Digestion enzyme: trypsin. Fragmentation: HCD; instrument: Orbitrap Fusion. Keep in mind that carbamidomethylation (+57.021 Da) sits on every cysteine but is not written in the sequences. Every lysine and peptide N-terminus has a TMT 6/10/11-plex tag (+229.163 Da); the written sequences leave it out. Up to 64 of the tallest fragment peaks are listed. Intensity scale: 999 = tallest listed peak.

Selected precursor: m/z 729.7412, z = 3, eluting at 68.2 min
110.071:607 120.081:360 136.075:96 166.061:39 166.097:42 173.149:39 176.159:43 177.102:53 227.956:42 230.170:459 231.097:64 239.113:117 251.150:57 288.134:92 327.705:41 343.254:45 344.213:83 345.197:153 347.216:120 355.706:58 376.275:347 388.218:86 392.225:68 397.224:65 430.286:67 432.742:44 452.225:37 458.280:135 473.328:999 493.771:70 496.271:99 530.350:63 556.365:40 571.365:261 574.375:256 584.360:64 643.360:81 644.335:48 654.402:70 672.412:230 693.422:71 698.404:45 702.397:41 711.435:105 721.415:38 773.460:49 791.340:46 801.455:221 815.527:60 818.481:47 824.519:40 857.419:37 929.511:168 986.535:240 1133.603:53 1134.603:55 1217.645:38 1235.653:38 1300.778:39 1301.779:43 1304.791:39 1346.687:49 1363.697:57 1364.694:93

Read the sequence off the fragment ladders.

The 3+ precursor at m/z 729.7412 corresponds to a neutral mass of 2186.202 Da.

The y-ion series, read from the C-terminus, with a start of 19.018 (water plus a proton):
y1 376.275: +357.257 = K(+229.16)
y2 473.328: +97.053 = P
y3 574.375: +101.047 = T
y4 711.435: +137.060 = H
y5 824.519: +113.084 = L/I
Intact peptide (MH+) less the final y ion: 1362.69 = an unread stretch

Take a proton (1.007) as the start and read the b series from the N-terminus:
b1 345.197: +344.190 = D with the terminal +229.16
b2 458.280: +113.083 = L/I
b3 571.365: +113.085 = L/I
b4 672.412: +101.047 = T
b5 801.455: +129.043 = E
b6 929.511: +128.056 = Q
b7 986.535: +57.024 = G
b8 1133.603: +147.068 = F
b10 1363.697: +230.094 = perhaps E + T, or M + V (order unknown)

Partial sequence: DLLTEQGF[230.094]LHTPK. Each L may be isoleucine.

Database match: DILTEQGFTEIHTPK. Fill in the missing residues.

TE weighs 230.090, for the gap of 230.094.
The peptide's calculated mass is 2186.199 Da.

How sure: confident
Assignments: [(376.275, "y1 +K"), (473.328, "y2 +P"), (574.375, "y3 +T"), (711.435, "y4 +H"), (824.519, "y5 +I"), (345.197, "b1 +D"), (458.280, "b2 +I"), (571.365, "b3 +L"), (672.412, "b4 +T"), (801.455, "b5 +E"), (929.511, "b6 +Q"), (986.535, "b7 +G"), (1133.603, "b8 +F"), (1363.697, "b10 +TE"), (556.365, "y3-H2O"), (693.422, "y4-H2O"), (347.216, "y4-H2O++"), (654.402, "b4-H2O"), (430.286, "a2"), (773.460, "a5"), (231.097, "int TE"), (239.113, "int HT"), (251.150, "int IH"), (110.071, "imm H"), (120.081, "imm F"), (230.170, "whole tag"), (1134.603, "b8 iso1"), (1364.694, "b10 iso1")]